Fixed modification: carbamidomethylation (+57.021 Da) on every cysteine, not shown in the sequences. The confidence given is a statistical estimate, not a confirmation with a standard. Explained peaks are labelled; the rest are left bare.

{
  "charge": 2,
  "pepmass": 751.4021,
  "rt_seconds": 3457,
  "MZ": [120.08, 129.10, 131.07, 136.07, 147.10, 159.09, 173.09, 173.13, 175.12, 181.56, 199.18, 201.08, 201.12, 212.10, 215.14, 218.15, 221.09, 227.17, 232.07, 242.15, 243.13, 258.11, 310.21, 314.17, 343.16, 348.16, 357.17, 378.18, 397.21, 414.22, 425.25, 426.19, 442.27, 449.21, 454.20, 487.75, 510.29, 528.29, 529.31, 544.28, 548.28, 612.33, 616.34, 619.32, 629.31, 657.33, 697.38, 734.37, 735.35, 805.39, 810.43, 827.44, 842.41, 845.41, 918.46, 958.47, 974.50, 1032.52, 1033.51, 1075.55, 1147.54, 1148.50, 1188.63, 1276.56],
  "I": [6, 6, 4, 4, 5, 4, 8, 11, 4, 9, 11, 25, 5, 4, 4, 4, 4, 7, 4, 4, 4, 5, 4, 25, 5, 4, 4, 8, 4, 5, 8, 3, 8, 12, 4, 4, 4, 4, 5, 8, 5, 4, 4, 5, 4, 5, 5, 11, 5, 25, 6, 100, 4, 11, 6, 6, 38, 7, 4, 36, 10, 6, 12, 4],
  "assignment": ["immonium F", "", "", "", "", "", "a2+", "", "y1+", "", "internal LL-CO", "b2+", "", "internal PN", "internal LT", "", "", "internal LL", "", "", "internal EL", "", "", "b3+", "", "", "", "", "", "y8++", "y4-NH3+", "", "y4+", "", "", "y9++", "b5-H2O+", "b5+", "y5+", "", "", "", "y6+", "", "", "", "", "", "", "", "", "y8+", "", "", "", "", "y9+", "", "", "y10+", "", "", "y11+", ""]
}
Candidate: AELLTFPNSSPGLR, very strong
PTMs: none
Elemental formula: C67H108N18O21
Calculated mass: 1500.7936 Da
Precursor error: -2.7 ppm
Intensity explained: 56%
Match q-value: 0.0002
Protein: Cadherin-1 (CDH1, P12830)
Position in protein: 137-150
Taxon: Homo sapiens
Order taken from the database: A1-E2, P7-N8, P11-L13

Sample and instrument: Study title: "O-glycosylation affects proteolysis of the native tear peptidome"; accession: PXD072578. Organism(s): Homo sapiens. Sample details: material: tear fluid; extract: endogenous peptides (10 kDa filtrate). Prep note: protease digestion skipped. Mass spectrometer Orbitrap Eclipse, fragmentation HCD.